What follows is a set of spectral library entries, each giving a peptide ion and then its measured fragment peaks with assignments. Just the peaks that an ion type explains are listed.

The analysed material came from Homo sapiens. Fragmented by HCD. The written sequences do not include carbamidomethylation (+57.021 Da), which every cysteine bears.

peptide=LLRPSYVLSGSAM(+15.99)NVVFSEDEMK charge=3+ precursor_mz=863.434
102.055   7.12 E immonium
120.081   25.02 F immonium
129.102   22.63 y1-H2O
130.086   12.61 y1-NH3
136.076   28.52 Y immonium
147.113   22.18 y1
173.129   3.17 internal LS-CO
185.092   3.34 internal PS
186.124   8.26 internal NV-CO
199.180   3.05 a2
201.123   7.10 internal LS
214.119   6.82 internal NV
219.079   3.56 internal AM(+15.99)
245.077   3.97 internal ED
262.086   12.05 internal M(+15.99)N
278.153   12.70 y2
333.122   6.27 internal AM(+15.99)N
361.152   3.28 internal M(+15.99)NV
383.276   11.68 b3
389.184   7.17 y3-H2O
407.197   7.53 y3
415.251   6.90 b7 2+
471.792   11.30 b8 2+
515.310   3.37 b9 2+
522.223   7.09 y4
534.812   3.60 b10-H2O 2+
578.326   10.66 b11-H2O 2+
613.848   10.91 b12-H2O 2+
651.265   6.76 y5
696.369   7.62 b13 2+
730.433   16.61 b6
738.294   36.99 y6
744.885   3.43 b14-NH3 2+
753.387   3.14 b14 2+
801.494   7.65 a7
802.927   14.14 b15 2+
829.494   40.04 b7
842.095   5.80 parent-CH4SO 3+
885.363   61.23 y7
942.578   35.11 b8
984.433   100.00 y8
1083.502   15.65 y9
1173.674   12.65 b11
1197.544   16.85 y10
1216.700   6.26 a12
1217.699   7.35 a12 M+1
1244.698   14.90 b12
1344.588   3.04 y11
1345.586   3.88 y11 M+1
1391.740   3.01 b13
Chance of being right: 99%